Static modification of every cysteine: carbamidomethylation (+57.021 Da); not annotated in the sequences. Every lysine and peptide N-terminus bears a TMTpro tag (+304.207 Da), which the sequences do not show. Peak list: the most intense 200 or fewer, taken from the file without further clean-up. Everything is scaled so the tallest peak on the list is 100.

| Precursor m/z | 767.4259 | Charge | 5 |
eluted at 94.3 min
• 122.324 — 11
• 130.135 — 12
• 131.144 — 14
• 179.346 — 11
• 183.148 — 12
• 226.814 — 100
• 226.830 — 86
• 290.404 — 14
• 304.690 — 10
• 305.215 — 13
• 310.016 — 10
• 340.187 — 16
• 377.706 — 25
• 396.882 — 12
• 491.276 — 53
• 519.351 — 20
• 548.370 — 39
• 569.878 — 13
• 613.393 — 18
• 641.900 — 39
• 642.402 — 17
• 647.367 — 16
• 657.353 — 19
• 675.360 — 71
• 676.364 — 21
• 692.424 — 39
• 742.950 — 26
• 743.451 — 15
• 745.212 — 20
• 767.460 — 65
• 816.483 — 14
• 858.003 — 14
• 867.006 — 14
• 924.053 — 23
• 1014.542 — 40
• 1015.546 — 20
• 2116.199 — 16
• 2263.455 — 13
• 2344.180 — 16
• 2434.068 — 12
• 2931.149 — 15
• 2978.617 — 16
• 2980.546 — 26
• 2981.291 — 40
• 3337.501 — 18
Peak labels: reporter ion 130.14, reporter ion 131.14, cleaved tag 305.22, internal PIE 340.19, b2 491.28, y4++ 519.35, y2 548.37, y5++ 569.88, y6++ 613.39, y7++ 641.90, y7++ isotope 642.40, a4 647.37, b4-H2O 657.35, b4 675.36, b4 isotope 676.36, y8++ 692.42, y9++ 742.95, y9++ isotope 743.45, y10++ 816.48, y11-H2O++ 858.00, y11++ 867.01, b7 1014.54, b7 isotope 1015.55
Peptide: ADPSPIEPVESEFTALITFTTGSTGKPK
Confidence: 0.90
PTMs: only the fixed ones
Molecular formula: C155[13C]21H281N33[15N]6O54
Monoisotopic mass: 3832.0968 Da
Share of listed intensity explained: 50%
Bonds covered: 12 of 27

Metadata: Taxonomy: Bdellovibrio bacteriovorus HD100. Sample details: strain: HD100 and K-12 MG1655; material: cell pellet; genotype: wild type; medium: Ca/HEPES buffer. The enzyme used for digestion was trypsin. What were the spectra measured on? Orbitrap Fusion Lumos.